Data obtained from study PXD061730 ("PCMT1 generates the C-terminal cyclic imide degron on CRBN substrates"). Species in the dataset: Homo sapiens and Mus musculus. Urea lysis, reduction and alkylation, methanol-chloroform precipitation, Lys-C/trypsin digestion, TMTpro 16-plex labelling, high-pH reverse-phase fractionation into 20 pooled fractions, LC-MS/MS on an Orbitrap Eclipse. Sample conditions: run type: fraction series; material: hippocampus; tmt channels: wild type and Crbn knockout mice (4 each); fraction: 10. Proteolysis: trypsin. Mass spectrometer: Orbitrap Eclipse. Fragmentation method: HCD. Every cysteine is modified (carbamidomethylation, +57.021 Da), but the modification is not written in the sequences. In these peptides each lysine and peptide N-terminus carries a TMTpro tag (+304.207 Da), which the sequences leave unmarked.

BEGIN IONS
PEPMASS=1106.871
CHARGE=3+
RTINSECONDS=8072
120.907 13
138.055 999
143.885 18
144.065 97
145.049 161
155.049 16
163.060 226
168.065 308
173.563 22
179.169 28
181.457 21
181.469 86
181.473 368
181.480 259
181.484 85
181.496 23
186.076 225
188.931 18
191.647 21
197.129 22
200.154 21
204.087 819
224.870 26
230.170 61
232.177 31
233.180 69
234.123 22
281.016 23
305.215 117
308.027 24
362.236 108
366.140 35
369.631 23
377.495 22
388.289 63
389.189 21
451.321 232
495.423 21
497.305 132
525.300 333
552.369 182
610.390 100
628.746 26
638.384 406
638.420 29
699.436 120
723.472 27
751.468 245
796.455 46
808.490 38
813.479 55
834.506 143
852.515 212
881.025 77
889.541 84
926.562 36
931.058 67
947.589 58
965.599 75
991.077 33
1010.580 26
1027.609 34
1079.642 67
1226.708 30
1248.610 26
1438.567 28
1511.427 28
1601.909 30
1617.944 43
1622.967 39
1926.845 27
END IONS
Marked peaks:
138.055 ox HexNAc fragment
144.065 ox HexNAc fragment
168.065 ox HexNAc-2H2O
186.076 ox HexNAc-H2O
204.087 ox HexNAc
305.215 tag ion
362.236 b_1
366.140 ox HexHexNAc
451.321 y_1
497.305 a_2
525.300 b_2
552.369 y_2
610.390 a_3
638.384 b_3
699.436 y_3
723.472 a_4
751.468 b_4
796.455 y_4-NH3
813.479 y_4
834.506 b_5-H2O
852.515 b_5
889.541 Y0^2
926.562 y_5
947.589 b_6-H2O
965.599 b_6
991.077 Y1^2
1010.580 y_6-NH3
1027.609 y_6
1079.642 b_7
1226.708 b_8
Leading candidate: GYLLTLN(HexNAc2Hex7)FTK
Estimated confidence: 0.90
Runners-up: none
Bonds covered: 9 of 9
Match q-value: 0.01
Source protein: Lysosome-associated membrane glycoprotein 1 (Lamp1, P11438)